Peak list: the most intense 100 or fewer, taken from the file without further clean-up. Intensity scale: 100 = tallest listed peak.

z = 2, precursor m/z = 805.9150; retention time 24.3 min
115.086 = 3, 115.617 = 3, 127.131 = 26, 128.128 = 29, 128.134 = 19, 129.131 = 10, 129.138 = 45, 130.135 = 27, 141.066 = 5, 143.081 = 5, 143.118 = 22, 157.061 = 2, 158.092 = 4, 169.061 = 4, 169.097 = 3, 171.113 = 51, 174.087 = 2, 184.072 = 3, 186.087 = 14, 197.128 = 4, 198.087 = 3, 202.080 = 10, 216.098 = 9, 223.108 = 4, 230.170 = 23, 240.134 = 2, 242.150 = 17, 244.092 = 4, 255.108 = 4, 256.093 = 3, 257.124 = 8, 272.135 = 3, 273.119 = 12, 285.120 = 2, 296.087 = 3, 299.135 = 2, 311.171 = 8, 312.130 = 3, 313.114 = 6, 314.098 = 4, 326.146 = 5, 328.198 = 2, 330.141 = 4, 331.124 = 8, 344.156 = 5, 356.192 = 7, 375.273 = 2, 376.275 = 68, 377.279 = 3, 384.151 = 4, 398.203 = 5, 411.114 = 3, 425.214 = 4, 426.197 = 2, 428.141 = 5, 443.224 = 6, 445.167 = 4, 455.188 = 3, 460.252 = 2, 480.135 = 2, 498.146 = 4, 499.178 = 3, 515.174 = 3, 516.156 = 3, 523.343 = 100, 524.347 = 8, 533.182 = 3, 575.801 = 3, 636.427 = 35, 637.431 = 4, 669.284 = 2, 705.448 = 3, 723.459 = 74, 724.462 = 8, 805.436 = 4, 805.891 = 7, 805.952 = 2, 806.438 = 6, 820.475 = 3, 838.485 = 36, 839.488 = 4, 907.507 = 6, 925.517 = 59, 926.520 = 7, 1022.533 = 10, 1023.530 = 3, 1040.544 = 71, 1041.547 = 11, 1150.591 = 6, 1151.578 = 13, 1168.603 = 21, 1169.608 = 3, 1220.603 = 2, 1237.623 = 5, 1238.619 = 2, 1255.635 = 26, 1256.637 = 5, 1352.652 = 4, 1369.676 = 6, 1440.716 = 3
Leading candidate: VAANSQDSDSLFK[TMT6plex] (0.99)
Bond coverage: 11 of 12 | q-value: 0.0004 | Neutral mass: 1609.815 Da
Fragment assignments: internal-AA-CO (115.086) | tag reporter (127.131) | tag reporter (128.128) | tag reporter (128.134) | tag reporter (129.131) | tag reporter (129.138) | tag reporter (130.135) | internal-AA (143.081) | a2+ (143.118) | internal-AN-CO (158.092) | b2+ (171.113) | internal-NS-CO (174.087) | internal-NS-H2O (184.072) | internal-AN (186.087) | internal-SQ-H2O (198.087) | internal-NS (202.080) | internal-SQ (216.098) | intact tag (230.170) | b3+ (242.150) | internal-QD (244.092) | internal-ANS-H2O (255.108) | internal-AAN (257.124) | internal-ANS (273.119) | internal-NSQ-H2O (312.130) | internal-SQD-H2O (313.114) | a4+ (328.198) | internal-NSQ (330.141) | internal-SQD (331.124) | internal-AANS (344.156) | b4+ (356.192) | y1+ (376.275) | y1+ isotope (377.279) | b5-H2O+ (425.214) | b5-NH3+ (426.197) | b5+ (443.224) | internal-NSQD (445.167) | y2+ (523.343) | y2+ isotope (524.347) | y8-H2O++ (575.801) | y3+ (636.427) | y3+ isotope (637.431) | b7-NH3+ (669.284) | y4-H2O+ (705.448) | y4+ (723.459) | y4+ isotope (724.462) | y5-H2O+ (820.475) | y5+ (838.485) | y5+ isotope (839.488) | y6-H2O+ (907.507) | y6+ (925.517) | y6+ isotope (926.520) | y7-H2O+ (1022.533) | y7-H2O+ isotope (1023.530) | y7+ (1040.544) | y7+ isotope (1041.547) | y8-H2O+ (1150.591) | y8-NH3+ (1151.578) | y8+ (1168.603) | y8+ isotope (1169.608) | y9-H2O+ (1237.623) | y9-H2O+ isotope (1238.619) | y9+ (1255.635) | y9+ isotope (1256.637) | y10-NH3+ (1352.652) | y10+ (1369.676) | y11+ (1440.716)

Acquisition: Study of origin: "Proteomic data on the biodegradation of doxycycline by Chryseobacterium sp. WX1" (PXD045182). The sample is from Chryseobacterium sp. P567. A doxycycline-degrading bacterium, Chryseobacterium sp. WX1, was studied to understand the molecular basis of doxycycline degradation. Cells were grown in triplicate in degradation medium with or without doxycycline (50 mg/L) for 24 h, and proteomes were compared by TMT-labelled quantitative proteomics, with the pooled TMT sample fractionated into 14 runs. Digestion: trypsin. Instrument and fragmentation method: Orbitrap Exploris 480, HCD.